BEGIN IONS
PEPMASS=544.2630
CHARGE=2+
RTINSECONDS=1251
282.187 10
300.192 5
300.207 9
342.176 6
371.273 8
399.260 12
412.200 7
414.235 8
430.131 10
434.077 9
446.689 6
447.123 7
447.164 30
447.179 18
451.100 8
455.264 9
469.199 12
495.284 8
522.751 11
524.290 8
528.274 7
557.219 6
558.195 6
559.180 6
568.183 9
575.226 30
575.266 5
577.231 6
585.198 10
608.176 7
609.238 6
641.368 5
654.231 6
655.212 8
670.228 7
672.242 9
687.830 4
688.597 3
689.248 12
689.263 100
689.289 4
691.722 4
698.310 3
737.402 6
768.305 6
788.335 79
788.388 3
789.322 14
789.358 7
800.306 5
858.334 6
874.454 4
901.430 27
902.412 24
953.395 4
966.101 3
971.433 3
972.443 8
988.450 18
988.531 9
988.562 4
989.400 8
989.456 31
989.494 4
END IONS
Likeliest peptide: VSIVNQY[Phospho]GK (0.99)
Theoretical neutral mass: 1086.5111 Da | Share of listed intensity explained: 50% | Backbone bonds with an ion: 6 of 8 | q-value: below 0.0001 | Source protein: RNA exonuclease 4 (REXO4, Q9GZR2) | Protein positions: 265-273 | Organism: Homo sapiens | Order not fixed by the main ion series: Y7-K9
Annotated peaks:
  300.192 b3
  342.176 int VNQ
  399.260 b4
  414.235 int SIVN
  430.131 y3-NH3
  447.164 y3
  455.264 int IVNQ
  495.284 p-H3PO4^2
  558.195 y4-NH3
  575.226 y4
  641.368 b6
  672.242 y5-NH3
  689.263 y5
  788.335 y6
  901.430 y7
  971.433 y8-NH3
  988.450 y8

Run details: The specimen is from Homo sapiens. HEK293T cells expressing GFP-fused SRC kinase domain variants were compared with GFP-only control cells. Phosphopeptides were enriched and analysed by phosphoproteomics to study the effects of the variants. Conditions of this sample: strain: HEK293T; material: cell lysate; extract: TiO2 phosphopeptide enrichment. Proteins were proteolysed with trypsin.